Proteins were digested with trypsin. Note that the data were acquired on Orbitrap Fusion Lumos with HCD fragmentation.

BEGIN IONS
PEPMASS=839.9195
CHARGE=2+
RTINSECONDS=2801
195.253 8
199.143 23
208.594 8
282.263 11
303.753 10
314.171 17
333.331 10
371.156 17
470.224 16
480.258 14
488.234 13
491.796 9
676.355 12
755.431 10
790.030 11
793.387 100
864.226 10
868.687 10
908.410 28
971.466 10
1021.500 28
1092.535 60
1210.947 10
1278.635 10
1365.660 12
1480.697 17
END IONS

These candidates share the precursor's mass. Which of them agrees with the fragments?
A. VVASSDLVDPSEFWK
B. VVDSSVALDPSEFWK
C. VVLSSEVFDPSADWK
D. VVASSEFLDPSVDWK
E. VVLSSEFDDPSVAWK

B
Matches (b and y ions) = 5 for A, 11 for B, 2 for C, 2 for D and 2 for E.

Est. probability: 99%
Peaks accounted for: {"y6": 793.39, "y9": 1092.54, "y7": 908.41, "y8": 1021.50, "b2": 199.14, "y13": 1480.70, "b3": 314.17, "b5-H2O": 470.22, "y3": 480.26, "b5": 488.23, "y12": 1365.66, "y11": 1278.64}